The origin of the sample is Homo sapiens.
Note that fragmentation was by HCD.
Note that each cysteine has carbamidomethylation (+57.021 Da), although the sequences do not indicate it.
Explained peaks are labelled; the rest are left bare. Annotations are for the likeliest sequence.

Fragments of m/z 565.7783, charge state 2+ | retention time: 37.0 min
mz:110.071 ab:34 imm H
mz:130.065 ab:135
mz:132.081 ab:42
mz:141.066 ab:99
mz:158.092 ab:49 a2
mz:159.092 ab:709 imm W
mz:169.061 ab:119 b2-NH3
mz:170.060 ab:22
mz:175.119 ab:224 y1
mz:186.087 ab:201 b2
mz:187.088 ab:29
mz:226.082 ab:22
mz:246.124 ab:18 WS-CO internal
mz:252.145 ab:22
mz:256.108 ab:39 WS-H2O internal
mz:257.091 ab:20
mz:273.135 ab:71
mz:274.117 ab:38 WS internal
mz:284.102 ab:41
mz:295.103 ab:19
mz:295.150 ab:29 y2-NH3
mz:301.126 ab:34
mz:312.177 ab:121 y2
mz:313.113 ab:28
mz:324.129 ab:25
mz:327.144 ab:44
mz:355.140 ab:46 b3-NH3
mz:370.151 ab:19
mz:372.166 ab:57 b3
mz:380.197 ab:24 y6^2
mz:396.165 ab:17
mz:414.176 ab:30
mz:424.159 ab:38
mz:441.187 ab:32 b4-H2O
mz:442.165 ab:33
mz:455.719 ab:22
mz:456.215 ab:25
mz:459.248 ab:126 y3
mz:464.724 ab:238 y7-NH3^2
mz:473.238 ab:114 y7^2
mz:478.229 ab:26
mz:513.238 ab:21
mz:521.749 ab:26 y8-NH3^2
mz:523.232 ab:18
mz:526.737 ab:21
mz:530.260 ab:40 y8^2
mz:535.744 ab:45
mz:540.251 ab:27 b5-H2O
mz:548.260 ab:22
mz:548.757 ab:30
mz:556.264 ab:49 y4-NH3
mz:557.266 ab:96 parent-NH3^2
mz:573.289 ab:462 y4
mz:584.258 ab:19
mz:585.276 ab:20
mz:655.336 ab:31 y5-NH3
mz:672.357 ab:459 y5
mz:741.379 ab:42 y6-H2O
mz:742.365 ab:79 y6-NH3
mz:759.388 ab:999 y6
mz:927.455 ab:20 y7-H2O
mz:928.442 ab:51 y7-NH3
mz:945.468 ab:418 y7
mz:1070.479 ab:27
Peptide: ANWSVNFHR (firm)
Chemical formula: C51H71N17O13
Theoretical neutral mass: 1129.5417 Da
Precursor mass error: +0.3 ppm
Share of listed intensity explained: 82%
From protein: Fizzy-related protein homolog (FZR1, Q9UM11)
Protein's organism: Homo sapiens
Precursor neutral mass: 1129.542 Da